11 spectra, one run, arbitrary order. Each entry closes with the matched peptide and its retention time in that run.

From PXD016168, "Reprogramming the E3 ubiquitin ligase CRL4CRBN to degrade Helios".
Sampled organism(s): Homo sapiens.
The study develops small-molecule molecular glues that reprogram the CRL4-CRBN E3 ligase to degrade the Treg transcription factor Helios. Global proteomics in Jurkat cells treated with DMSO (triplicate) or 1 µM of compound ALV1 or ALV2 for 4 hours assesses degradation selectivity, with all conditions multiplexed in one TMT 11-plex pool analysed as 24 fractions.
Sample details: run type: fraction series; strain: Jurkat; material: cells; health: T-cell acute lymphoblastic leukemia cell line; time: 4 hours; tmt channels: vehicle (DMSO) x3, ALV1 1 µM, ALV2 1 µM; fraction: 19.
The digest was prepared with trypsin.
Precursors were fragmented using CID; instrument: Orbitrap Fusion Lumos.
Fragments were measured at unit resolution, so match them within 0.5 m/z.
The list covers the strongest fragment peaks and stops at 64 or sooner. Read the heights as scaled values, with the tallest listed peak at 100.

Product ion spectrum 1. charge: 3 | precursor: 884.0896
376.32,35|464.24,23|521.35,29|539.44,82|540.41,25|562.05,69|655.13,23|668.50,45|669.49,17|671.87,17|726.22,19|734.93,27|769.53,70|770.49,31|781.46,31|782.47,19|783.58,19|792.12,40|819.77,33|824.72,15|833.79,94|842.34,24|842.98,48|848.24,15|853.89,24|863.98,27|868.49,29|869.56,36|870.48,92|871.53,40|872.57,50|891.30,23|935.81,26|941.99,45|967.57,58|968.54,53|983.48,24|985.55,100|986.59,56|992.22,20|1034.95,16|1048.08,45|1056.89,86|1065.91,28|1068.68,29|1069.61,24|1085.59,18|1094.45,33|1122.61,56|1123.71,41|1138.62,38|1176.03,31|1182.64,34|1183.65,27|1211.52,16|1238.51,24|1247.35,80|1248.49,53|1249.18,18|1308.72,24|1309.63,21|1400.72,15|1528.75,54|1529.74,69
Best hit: (tmt)-AYGPYSVTNC(cam)GEHDTTEYK(tmt)
Confidence in the match: 0.99
Assigned peaks: y(6) = 985.55; y(5) = 870.48; y(2) = 539.44; y(4) = 769.53; y(12) 3+ or y(7) 2+ = 562.05; b(7) = 967.57; y(7) = 1122.61; y(6) M+1 = 986.59; b(12) = 1528.75; y(3) = 668.50; y(7) M+1 = 1123.71; y(11) 2+ = 792.12; y(5) M+1 = 871.53; y(1) = 376.32; b(9) = 1182.64; y(17) 2+ = 1094.45; y(4) M+1 = 770.49; b(5) = 781.46; b(6) = 868.49; b(3) = 521.35; b(8) = 1068.68; y(16) 2+ = 1065.91; b(9) M+1 = 1183.65; y(10) 2+ = 734.93; y(14) 2+ = 935.81; y(2) M+1 = 540.41; b(8) M+1 = 1069.61; y(12) 2+ = 842.34; y(9) = 1308.72; b(2) = 464.24; y(9) 2+ = 655.13; y(9) M+1 = 1309.63; b(16) 2+ = 992.22; b(5) M+1 = 782.47; b(10) 2+ = 671.87; y(3) M+1 = 669.49
RT: 69.0 min

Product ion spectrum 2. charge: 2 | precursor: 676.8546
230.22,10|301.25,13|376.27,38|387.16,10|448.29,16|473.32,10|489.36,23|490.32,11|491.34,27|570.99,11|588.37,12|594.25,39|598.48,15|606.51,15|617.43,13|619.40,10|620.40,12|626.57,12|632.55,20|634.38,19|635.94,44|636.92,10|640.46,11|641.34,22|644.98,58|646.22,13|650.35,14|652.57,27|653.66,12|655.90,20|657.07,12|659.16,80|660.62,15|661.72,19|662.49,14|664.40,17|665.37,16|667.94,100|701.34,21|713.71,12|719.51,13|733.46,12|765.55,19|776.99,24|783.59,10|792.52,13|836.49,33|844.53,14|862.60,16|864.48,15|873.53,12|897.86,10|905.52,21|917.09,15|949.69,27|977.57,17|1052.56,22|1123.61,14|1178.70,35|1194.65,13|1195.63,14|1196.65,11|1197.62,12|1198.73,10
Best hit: (tmt)-AFWMAIGGDR
Confidence in the match: 0.99
Assigned peaks: precursor-H2O 2+ = 667.94; b(9) = 1178.70; b(5) = 836.49; b(6) = 949.69; y(9) = 1052.56; y(8) = 905.52; b(3) = 634.38; b(4) = 765.55; b(2) = 448.29; a(3) = 606.51; y(7) = 719.51; b(1) = 301.25; y(6) = 588.37
RT: 160.8 min

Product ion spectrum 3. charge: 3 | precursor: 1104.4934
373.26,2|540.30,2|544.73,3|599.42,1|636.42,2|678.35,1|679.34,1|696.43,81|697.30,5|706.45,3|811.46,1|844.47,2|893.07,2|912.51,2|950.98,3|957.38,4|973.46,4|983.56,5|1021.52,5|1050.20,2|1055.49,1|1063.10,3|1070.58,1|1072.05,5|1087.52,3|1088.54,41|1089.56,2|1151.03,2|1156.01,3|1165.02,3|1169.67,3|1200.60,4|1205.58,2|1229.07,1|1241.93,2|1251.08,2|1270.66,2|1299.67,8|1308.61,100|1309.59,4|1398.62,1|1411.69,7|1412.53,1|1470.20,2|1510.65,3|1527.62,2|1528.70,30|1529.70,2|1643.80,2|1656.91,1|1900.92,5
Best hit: (tmt)-ETC(cam)SHEDPPEPFEEQTWATDPPEPTR
Confidence in the match: 0.99
Assigned peaks: b(20) 2+ = 1308.61; y(6) = 696.43; b(7) = 1088.54; b(20)-H2O 2+ = 1299.67; b(10) = 1411.69; y(9) = 983.56; y(16) = 1900.92; b(16) 2+ = 1072.05; y(6) M+1 = 697.30; b(15) 2+ = 1021.52; b(18) 2+ = 1200.60; b(14) 2+ = 957.38; b(6) = 973.46; b(7) 2+ = 544.73; y(10) = 1169.67; b(17) 2+ = 1165.02; y(16) 2+ = 950.98; b(10) 2+ = 706.45; b(16)-H2O 2+ = 1063.10; b(17)-H2O 2+ = 1156.01; b(19) 2+ = 1251.08; y(11) = 1270.66; y(3) = 373.26; y(8) = 912.51; b(5) = 844.47; b(7) M+1 = 1089.56; y(14) = 1656.91; y(5) = 599.42; b(10) M+1 = 1412.53; y(7) = 811.46
RT: 103.8 min

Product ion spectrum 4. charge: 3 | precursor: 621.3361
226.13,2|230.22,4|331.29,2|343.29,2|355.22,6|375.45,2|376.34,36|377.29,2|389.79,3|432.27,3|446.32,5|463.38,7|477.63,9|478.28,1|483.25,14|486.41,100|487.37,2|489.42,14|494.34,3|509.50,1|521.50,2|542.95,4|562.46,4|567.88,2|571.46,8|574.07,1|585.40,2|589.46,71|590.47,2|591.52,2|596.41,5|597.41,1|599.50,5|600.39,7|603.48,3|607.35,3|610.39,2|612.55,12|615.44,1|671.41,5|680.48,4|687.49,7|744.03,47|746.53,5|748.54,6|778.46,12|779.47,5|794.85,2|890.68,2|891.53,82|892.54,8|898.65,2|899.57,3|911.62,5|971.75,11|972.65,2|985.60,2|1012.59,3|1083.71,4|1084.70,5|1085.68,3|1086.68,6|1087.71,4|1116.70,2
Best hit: (tmt)-C(cam)MQEIPQEQIK(tmt)
Confidence in the match: 0.99
Assigned peaks: y(6) 2+ = 486.41; b(5) = 891.53; b(10) 2+ = 744.03; y(1) = 376.34; y(2) = 489.42; b(4) = 778.46; y(6) = 971.75; y(6)-H2O 2+ = 477.63; b(5) M+1 = 892.54; b(9) 2+ = 687.49; b(4) M+1 = 779.47; y(7) = 1084.70; y(3)-H2O = 599.50; y(9) 2+ = 671.41; y(4) = 746.53; b(5) 2+ = 446.32; y(7) 2+ = 542.95; y(7) M+1 = 1085.68; y(8) 2+ = 607.35; b(7) = 1116.70; y(6) M+1 = 972.65; y(1) M+1 = 377.29
RT: 84.8 min

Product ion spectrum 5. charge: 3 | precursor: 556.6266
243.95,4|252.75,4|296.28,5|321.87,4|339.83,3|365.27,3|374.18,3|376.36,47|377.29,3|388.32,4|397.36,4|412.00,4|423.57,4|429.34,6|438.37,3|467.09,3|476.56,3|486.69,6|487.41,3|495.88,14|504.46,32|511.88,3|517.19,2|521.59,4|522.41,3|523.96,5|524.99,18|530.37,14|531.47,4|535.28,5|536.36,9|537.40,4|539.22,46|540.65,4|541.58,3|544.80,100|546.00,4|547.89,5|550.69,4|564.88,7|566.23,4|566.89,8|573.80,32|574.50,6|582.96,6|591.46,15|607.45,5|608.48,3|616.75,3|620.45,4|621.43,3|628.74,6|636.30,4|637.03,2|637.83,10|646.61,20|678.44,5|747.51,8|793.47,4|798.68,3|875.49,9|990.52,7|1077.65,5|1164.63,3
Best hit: (tmt)-WTETQDSSQK(tmt)
Confidence in the match: 0.99
Assigned peaks: y(1) = 376.36; b(7) 2+ = 539.22; b(8)-H2O 2+ = 573.80; y(2) = 504.46; b(3) or b(9) 2+ = 646.61; y(3) = 591.46; b(7)-H2O 2+ = 530.37; b(6) 2+ = 495.88; b(9)-H2O 2+ = 637.83; b(5) = 875.49; b(4) = 747.51; b(6) = 990.52; b(8) 2+ = 582.96; y(3) 2+ = 296.28; y(4) = 678.44; b(7) = 1077.65; y(5) = 793.47; y(5) 2+ = 397.36; y(2) 2+ = 252.75; y(1) M+1 = 377.29; y(4) 2+ = 339.83; b(8) = 1164.63; b(5) 2+ = 438.37; y(7) 2+ = 511.88
RT: 41.8 min

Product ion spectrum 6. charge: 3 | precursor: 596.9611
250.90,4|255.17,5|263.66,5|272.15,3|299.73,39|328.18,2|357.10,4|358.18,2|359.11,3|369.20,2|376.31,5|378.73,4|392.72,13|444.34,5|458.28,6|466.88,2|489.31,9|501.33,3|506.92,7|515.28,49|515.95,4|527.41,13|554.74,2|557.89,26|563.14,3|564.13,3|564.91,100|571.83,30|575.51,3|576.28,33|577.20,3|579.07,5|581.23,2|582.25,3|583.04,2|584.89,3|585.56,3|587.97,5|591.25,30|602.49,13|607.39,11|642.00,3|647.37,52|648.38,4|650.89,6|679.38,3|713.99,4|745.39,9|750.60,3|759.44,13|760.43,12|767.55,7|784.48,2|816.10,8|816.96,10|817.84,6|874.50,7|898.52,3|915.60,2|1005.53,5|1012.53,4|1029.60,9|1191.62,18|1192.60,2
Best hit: (tmt)-RPDGEMNIASGC(cam)PR
Confidence in the match: 0.99
Assigned peaks: y(6) = 647.37; b(7) 2+ = 515.28; b(3) 2+ = 299.73; y(5) = 576.28; b(8) 2+ = 571.83; precursor-H2O 3+ = 591.25; y(11) = 1191.62; b(12) 2+ = 759.44; b(5) 2+ = 392.72; b(9) 2+ = 607.39; y(4) = 489.31; b(7) = 1029.60; y(8) = 874.50; b(5)-NH3 = 767.55; b(6) 2+ = 458.28; b(10) 2+ = 650.89; y(9) = 1005.53; y(2)-NH3 = 255.17; y(6) M+1 = 648.38; b(7)-NH3 = 1012.53; b(11) 2+ = 679.38; y(5) M+1 = 577.20; b(6)-NH3 = 898.52; y(2) = 272.15; b(6) = 915.60; b(5) = 784.48; y(11) M+1 = 1192.60
RT: 26.5 min

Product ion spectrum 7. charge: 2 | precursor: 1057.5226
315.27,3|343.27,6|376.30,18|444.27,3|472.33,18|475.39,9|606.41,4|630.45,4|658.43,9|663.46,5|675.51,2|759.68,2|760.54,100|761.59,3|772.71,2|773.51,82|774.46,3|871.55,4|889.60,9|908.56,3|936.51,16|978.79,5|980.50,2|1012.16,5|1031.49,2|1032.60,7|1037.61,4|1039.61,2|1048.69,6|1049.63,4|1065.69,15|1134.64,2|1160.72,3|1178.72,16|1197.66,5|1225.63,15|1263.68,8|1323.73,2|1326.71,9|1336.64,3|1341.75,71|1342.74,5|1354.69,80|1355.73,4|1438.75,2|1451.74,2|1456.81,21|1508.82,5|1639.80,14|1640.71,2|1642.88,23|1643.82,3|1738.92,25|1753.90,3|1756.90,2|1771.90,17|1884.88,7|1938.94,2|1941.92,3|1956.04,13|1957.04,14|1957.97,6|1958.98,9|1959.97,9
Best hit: (tmt)-IEWDYEC(cam)EPGMVK(tmt)
Confidence in the match: 0.99
Assigned peaks: y(5) = 760.54; b(4) = 773.51; b(8) = 1354.69; y(9) = 1341.75; b(12) = 1738.92; y(11) = 1642.88; y(10) = 1456.81; y(1) = 376.30; b(2) = 472.33; y(12) = 1771.90; b(5) = 936.51; y(8) = 1178.72; b(7) = 1225.63; b(6) = 1065.69; b(11) = 1639.80; y(2) = 475.39; y(6) = 889.60; a(8) = 1326.71; b(3) = 658.43; y(7)-NH3 = 1032.60; b(1) = 343.27; a(7) = 1197.66; b(10) = 1508.82; y(4) = 663.46; y(9) M+1 = 1342.74; b(8) M+1 = 1355.73; y(3) = 606.41; a(6) = 1037.61; a(3) = 630.45; y(6)-H2O = 871.55; b(4) M+1 = 774.46; a(2) = 444.27; y(12)-H2O = 1753.90; a(5) = 908.56; a(1) = 315.27; y(5) M+1 = 761.59; b(8)-H2O = 1336.64; y(8)-H2O = 1160.72; y(11) M+1 = 1643.82; b(9) = 1451.74; y(10)-H2O = 1438.75; y(9)-H2O = 1323.73; b(11) M+1 = 1640.71
RT: 156.7 min

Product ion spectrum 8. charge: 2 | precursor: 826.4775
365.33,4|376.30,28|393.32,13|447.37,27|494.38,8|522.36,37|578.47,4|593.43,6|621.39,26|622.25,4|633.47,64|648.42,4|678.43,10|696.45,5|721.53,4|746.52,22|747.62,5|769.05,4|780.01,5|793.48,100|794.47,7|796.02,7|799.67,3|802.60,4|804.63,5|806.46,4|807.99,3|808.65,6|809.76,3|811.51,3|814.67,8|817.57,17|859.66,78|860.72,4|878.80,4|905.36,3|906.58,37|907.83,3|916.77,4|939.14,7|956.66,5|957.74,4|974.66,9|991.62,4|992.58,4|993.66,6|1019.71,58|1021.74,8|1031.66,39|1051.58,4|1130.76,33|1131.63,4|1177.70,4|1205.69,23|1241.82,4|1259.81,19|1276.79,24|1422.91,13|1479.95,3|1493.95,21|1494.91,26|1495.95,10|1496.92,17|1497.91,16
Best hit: (tmt)-YEVGDLIWAK(tmt)
Confidence in the match: 0.99
Assigned peaks: b(5) = 793.48; y(5) = 859.66; y(3) = 633.47; b(7) = 1019.71; y(7) = 1031.66; b(2) = 522.36; b(6) = 906.58; y(8) = 1130.76; y(1) = 376.30; y(2) = 447.37; b(3) = 621.39; b(9) = 1276.79; b(8) = 1205.69; y(4) = 746.52; y(9) = 1259.81; precursor-H2O 2+ = 817.57; b(1) = 393.32; b(4) = 678.43; y(6) = 974.66; a(2) = 494.38; b(5) M+1 = 794.47; a(3) = 593.43; y(4) M+1 = 747.62; y(6)-H2O = 956.66; b(3) M+1 = 622.25; a(7) = 991.62; y(9)-H2O = 1241.82; a(1) = 365.33; a(8) = 1177.70; y(5) M+1 = 860.72; y(6)-H2O M+1 = 957.74; y(8) M+1 = 1131.63
RT: 184.9 min

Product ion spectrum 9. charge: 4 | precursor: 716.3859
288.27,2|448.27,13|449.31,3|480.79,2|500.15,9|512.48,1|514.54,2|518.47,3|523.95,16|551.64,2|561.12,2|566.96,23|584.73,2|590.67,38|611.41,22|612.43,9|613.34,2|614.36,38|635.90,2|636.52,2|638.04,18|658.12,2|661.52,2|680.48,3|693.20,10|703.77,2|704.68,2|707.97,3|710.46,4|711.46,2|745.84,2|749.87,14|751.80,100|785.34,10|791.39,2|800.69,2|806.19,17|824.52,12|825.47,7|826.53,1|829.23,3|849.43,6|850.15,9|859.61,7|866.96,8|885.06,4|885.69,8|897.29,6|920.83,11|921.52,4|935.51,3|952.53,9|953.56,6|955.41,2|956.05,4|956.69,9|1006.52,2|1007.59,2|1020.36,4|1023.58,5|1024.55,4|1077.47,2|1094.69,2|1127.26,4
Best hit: (tmt)-LK(tmt)PDDSGVNIAEAAAQNVYC(cam)LR
Confidence in the match: 0.99
Assigned peaks: y(4) = 611.41; b(10) 2+ = 749.87; y(3) = 448.27; y(6) = 824.52; b(14) 2+ = 920.83; b(9) 2+ = 693.20; b(11) 2+ = 785.34; y(7) = 952.53; y(4) M+1 = 612.43; y(6) M+1 = 825.47; y(7) M+1 = 953.56; y(8) = 1023.58; y(5) = 710.46; b(15) 2+ = 956.05; b(13) 2+ = 885.06; y(8) M+1 = 1024.55; b(16) 2+ = 1020.36; y(3) M+1 = 449.31; y(7)-NH3 = 935.51; y(5) M+1 = 711.46
RT: 169.9 min

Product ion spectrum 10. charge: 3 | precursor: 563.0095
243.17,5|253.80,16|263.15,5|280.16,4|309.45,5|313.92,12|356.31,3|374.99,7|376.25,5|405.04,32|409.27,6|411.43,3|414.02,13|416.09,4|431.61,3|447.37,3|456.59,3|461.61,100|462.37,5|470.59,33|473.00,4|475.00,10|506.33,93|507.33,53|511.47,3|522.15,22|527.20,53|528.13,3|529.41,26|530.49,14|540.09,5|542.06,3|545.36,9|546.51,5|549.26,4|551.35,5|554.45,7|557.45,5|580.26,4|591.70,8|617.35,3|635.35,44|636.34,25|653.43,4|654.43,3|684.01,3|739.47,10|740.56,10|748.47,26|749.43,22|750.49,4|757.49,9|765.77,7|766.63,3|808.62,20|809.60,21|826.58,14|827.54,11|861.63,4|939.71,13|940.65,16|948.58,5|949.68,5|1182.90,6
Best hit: (tmt)-VSIPLSILEPPHR
Confidence in the match: 0.99
Assigned peaks: b(7)-H2O 2+ = 461.61; y(4) = 506.33; b(8) 2+ = 527.20; y(5) = 635.35; b(7) 2+ = 470.59; b(6)-H2O 2+ = 405.04; y(6) = 748.47; b(3) = 529.41; b(6)-H2O = 808.62; y(4) 2+ = 253.80; b(6) = 826.58; b(7) = 939.71; b(6) 2+ = 414.02; b(4) 2+ = 313.92; y(8) 2+ = 475.00; b(5) = 739.47; b(9) 2+ = 591.70; y(6) 2+ = 374.99; y(3) = 409.27; y(8) = 948.58; y(7) = 861.63; b(3)-H2O = 511.47; y(5)-H2O = 617.35
RT: 172.8 min

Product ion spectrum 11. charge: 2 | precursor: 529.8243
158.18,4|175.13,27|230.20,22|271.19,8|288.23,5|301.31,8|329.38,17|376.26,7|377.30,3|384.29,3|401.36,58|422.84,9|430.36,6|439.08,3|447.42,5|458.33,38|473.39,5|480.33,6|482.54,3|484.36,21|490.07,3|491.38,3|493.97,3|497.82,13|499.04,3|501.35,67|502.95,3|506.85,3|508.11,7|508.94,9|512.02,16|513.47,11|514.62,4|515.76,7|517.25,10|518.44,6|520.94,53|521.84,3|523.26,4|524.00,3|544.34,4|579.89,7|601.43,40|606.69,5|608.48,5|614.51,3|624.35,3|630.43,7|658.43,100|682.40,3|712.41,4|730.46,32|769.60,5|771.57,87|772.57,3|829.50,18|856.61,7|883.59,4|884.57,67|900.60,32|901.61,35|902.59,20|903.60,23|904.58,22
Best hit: (tmt)-VEAELLR
Confidence in the match: 0.95
Assigned peaks: b(4) = 658.43; b(5) = 771.57; b(6) = 884.57; a(3) = 501.35; y(3) = 401.36; precursor-H2O 2+ = 520.94; y(5) = 601.43; b(2) = 458.33; y(6) = 730.46; y(1) = 175.13; b(1) = 329.38; y(2)-NH3 = 271.19; a(1) = 301.31; a(4) = 630.43; a(6) = 856.61; a(2) = 430.36; y(2) = 288.23; y(1)-NH3 = 158.18; y(6)-H2O = 712.41; y(3)-NH3 = 384.29; b(5) M+1 = 772.57
RT: 72.3 min